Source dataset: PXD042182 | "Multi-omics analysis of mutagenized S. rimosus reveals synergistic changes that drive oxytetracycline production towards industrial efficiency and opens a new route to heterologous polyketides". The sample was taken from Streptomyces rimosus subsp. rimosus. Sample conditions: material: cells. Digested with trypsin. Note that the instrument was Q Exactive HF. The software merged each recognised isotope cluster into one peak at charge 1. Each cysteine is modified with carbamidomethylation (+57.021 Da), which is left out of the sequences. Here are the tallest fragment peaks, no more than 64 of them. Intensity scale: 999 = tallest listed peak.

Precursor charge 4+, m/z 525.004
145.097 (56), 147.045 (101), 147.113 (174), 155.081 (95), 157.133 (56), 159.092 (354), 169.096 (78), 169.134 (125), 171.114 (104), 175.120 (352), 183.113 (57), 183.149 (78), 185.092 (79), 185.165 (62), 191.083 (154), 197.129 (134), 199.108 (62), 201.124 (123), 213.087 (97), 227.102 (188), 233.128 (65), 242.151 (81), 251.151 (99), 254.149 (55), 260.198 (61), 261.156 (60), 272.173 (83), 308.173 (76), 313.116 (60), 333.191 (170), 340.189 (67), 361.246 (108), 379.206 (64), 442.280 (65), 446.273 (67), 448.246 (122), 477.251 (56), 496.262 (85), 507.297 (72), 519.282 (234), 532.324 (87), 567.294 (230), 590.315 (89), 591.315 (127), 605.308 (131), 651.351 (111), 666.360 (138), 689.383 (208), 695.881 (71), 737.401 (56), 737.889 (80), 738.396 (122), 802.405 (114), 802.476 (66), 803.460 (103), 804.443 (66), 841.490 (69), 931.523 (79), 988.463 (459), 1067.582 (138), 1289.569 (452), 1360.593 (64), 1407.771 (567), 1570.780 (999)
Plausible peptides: {"GRPHAPEGADWDAAVAYWK": 0.99}
Molecular formula: C96H133N27O27 | Bond coverage: 11 of 18 | Protein match: 3-isopropylmalate dehydratase large subunit (leuC2, A0ABY3YYR6) | Species: Streptomyces rimosus | Residues whose order the peaks leave open: G1-H4, P6-G8, A9-D10, W11-D12
Explained peaks: 147.113: y1, 159.092: W immonium, 242.151: AAV internal, 333.191: y2, 448.246: b4, 496.262: y3, 519.282: b5, 567.294: y4, 666.360: y5, 737.401: y6, 802.405: b8, 988.463: b10, 1289.569: b12, 1360.593: b13